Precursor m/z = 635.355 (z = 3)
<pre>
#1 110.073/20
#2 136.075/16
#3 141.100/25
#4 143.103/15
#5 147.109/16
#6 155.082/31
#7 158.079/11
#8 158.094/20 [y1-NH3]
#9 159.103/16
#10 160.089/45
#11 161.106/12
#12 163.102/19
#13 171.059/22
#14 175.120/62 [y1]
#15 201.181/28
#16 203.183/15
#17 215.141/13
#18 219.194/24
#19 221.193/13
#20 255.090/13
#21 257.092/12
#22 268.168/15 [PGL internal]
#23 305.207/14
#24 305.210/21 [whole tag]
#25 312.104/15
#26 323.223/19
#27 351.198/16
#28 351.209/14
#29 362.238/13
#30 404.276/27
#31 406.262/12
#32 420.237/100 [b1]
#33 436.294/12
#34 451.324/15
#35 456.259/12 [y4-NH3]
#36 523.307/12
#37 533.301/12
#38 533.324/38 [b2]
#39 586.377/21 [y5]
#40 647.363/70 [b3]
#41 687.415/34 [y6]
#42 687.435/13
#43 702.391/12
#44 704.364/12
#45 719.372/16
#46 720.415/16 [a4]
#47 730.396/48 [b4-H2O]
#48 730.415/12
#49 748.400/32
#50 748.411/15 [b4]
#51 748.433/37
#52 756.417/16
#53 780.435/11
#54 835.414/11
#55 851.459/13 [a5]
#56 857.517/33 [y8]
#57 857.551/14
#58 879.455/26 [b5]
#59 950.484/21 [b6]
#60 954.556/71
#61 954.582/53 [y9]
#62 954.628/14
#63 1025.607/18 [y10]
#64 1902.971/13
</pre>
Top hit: [+304.2054]-DLNTMAPGLTIQAVR
Reliability: 0.99
Not ruled out: n/a
Modified residues: an iTRAQ 8-plex tag on the N-terminus
Calculated monoisotopic mass: 1903.0504 Da
Share of listed intensity explained: 43%
Backbone bonds with an ion: 10 of 14
Source protein: Erlin-1 (Erlin1, Q91X78)
Precursor neutral mass: 1903.043 Da

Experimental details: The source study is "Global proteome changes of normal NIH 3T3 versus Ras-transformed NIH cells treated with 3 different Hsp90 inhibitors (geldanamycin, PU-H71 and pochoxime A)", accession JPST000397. Material from Mus musculus was analysed. The sample: material: cultured fibroblast cells; time: 24 h treatment; medium: DMEM with 10% fetal bovine serum; mixed in run: normal NIH-3T3 and Ras-transformed NIH-3T3 cells treated with vehicle (DMSO), geldanamycin, PU-H71 or pochoxime A. Proteins were proteolysed with trypsin. Data were collected on TripleTOF 5600.